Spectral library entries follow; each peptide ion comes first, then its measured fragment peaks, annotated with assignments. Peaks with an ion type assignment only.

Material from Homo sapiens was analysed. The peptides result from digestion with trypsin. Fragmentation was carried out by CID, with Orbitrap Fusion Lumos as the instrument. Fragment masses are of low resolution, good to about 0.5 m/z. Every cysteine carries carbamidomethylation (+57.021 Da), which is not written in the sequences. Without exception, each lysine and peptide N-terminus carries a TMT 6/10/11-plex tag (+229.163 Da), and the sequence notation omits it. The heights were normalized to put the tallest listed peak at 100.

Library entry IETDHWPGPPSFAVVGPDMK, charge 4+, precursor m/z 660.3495
360.3 76 y4++
376.3 36 y1+
377.3 6 y1+ M+1
388.6 33 y5++
438.4 29 y6++
489.4 8 y2-H2O+
507.3 19 y2+
508.3 8 y2+ M+1
719.3 80 y4+
720.3 33 y4+ M+1
776.4 50 y5+
777.4 27 y5+ M+1
832.8 15 b13++
875.5 10 y6+
876.4 5 y6+ M+1
882.7 100 b14++
931.9 31 b15++
960.8 99 b16++
Chance of being right: 99%

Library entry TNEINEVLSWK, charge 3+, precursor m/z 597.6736
325.2 3 y3++
376.3 74 y1+
377.3 4 y1+ M+1
381.7 7 y4++
401.3 2 b5++
422.3 3 y5-H2O++
431.3 2 y5++
465.7 28 b6++
515.3 96 b7++
562.3 58 y2+
563.4 8 y2+ M+1
571.9 100 b8++
574.2 2 b3+
606.4 14 b9-H2O++
615.3 42 b9++
631.3 3 y3-H2O+
649.4 60 y3+
650.3 6 y3+ M+1
687.4 6 b4+
699.5 69 b10-H2O++
708.4 8 b10++
744.5 8 y4-H2O+
745.4 1 y4-H2O+ M+1
762.5 24 y4+
763.5 4 y4+ M+1
801.4 3 b5+
861.5 1 y5+
930.5 19 b6+
931.4 3 b6+ M+1
1029.5 16 b7+
1030.5 3 b7+ M+1
1142.7 4 b8+
1211.6 17 b9-H2O+
1229.6 2 b9+
Chance of being right: 99%

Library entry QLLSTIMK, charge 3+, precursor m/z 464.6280
254.2 5 y2++
310.8 3 y3++
361.3 2 y4++
376.3 23 y1+
377.7 13 b5-H2O++
386.8 3 b5++
434.4 79 b6-H2O++
443.4 79 b6++ or a2+
507.3 100 y2+
508.6 30 b7++ or y7-H2O++
584.3 2 b3+
620.4 3 y3+
671.4 2 b4+
754.4 7 b5-H2O+
772.4 12 b5+
773.4 2 b5+ M+1
885.5 6 b6+
886.5 1 b6+ M+1
Chance of being right: 99%

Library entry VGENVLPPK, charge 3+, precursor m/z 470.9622
237.2 3 y2++
285.7 100 y3++
342.3 9 y4++
364.7 21 b5++
376.2 4 y1+
421.2 91 b6++
570.4 82 y3+
571.3 10 y3+ M+1
629.3 2 b4+
683.4 1 y4+
728.4 33 b5+
729.4 4 b5+ M+1
841.5 41 b6+
842.5 7 b6+ M+1
Chance of being right: 99%

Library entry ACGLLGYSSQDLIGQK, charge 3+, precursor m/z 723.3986
376.3 30 y1+
487.3 3 y2-NH3+
504.3 25 y2+
526.3 6 b8++
544.3 10 y3-NH3+
561.3 100 y3+
562.3 11 y3+ M+1
624.9 4 b10-H2O++
631.3 8 b4+
633.9 4 b10++
674.4 26 y4+
691.4 30 b11++
744.4 22 b5+
745.3 4 b5+ M+1
747.9 67 b12++
795.5 8 b13-H2O++
801.4 6 b6+
804.5 96 b13++
832.8 22 b14++
897.0 8 b15++
902.5 5 y6+
964.4 32 b7+
965.4 8 b7+ M+1
1051.5 7 b8+
1052.5 3 b8+ M+1
1381.6 7 b11+
Chance of being right: 99%